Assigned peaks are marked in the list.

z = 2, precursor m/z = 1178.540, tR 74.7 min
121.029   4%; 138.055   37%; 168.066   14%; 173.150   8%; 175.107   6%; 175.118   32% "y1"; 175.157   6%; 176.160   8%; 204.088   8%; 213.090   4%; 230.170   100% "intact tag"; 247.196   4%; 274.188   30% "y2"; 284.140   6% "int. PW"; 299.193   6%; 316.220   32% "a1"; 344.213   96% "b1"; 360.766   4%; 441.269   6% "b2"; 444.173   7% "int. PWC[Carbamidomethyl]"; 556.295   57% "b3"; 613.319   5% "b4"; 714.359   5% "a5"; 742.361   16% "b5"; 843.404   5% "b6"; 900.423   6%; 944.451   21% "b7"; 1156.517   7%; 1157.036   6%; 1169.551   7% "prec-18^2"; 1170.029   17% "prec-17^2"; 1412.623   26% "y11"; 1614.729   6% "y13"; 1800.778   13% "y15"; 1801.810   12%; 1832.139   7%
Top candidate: [TMT6plex]-NPDGETTPWC[Carbamidomethyl]YTTNSEVR - 99%
Formula: C97[13C]4H151N26[15N]O36S
Share of listed intensity explained: 77%
Backbone bonds with an ion: 9 of 17
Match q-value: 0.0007
Taxon: Felis catus
Measured neutral mass: 2355.065 Da

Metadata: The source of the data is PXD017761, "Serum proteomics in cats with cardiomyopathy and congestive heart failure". This one is from Felis catus. The sample: material: serum. Cleaved with trypsin. Data acquired on Q Exactive.